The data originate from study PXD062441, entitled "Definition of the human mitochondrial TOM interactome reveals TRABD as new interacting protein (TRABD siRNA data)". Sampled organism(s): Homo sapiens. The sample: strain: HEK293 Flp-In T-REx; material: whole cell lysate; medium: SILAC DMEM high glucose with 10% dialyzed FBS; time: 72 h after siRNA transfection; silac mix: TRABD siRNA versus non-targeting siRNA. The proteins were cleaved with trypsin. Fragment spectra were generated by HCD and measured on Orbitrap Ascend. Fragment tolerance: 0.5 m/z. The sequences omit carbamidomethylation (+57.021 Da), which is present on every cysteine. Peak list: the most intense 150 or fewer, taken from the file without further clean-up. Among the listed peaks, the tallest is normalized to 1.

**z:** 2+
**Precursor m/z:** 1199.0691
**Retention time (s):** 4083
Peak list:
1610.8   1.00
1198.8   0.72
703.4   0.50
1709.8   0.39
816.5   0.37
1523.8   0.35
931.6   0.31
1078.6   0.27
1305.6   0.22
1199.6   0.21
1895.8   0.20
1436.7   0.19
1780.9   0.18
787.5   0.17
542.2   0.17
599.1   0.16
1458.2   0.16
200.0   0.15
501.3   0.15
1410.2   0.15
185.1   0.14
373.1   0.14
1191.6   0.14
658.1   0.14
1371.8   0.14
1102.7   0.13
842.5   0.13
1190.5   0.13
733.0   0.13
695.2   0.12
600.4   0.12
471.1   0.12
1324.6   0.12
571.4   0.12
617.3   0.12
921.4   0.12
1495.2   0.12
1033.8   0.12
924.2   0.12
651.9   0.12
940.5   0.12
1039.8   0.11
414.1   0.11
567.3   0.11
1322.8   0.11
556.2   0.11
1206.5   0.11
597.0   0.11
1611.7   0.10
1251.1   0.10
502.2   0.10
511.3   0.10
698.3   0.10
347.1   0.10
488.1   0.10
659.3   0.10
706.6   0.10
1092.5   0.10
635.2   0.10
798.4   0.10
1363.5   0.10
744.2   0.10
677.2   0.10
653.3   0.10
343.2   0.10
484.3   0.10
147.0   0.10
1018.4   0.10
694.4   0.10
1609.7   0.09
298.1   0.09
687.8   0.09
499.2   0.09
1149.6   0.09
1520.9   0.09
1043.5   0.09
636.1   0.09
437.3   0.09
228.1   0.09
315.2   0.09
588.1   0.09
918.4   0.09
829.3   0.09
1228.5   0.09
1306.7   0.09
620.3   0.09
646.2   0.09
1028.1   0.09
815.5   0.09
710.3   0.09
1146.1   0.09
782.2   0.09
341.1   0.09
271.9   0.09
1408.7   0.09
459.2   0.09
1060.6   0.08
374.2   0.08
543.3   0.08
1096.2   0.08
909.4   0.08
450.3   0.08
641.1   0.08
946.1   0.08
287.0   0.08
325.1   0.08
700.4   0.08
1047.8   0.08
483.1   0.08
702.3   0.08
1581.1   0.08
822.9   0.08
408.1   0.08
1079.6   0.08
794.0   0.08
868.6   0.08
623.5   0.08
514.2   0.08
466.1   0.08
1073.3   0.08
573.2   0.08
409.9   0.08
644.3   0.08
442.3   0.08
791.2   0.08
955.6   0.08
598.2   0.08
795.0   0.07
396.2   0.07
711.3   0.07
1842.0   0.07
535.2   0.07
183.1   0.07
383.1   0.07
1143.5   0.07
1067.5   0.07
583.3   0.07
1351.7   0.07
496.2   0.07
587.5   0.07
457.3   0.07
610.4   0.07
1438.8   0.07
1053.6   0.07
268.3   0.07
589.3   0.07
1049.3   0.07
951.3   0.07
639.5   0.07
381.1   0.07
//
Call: AQSSQDAVSSMNLFDLGGQYLR[Label:13C(6)15N(4)]
Posterior probability: 0.99
Not ruled out: n/a
Modifications: a heavy SILAC label on R22; Chemical formula: C95[13C]6H159N25[15N]4O36S; Calculated monoisotopic mass: 2396.1306 Da; Precursor error: -2.9 ppm; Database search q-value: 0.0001; Source protein: Poly(U)-binding-splicing factor PUF60 (PUF60, Q9UHX1); Protein positions: 277-298; Taxon: Homo sapiens; Precursor neutral mass: 2396.124 Da
Fragment annotation:
y1 185.1
y2 298.1
y6 703.4
y7 816.5
y8 931.6
y9 1078.6
y10 1191.6
y11 1305.6
y12 1436.7
y13 1523.8
y14 1610.8
y15 1709.8
y16 1780.9
y17 1895.8
b2 200.0
b3 287.0
b4 374.2
b5 502.2
b6 617.3
b8 787.5
b11 1092.5
b12 1206.5
y4-H2O 571.4
y9-H2O 1060.6
b2-NH3 183.1
b5-H2O 484.3
a14 1438.8
y9 isotope 1079.6
y11 isotope 1306.7
y14 isotope 1611.7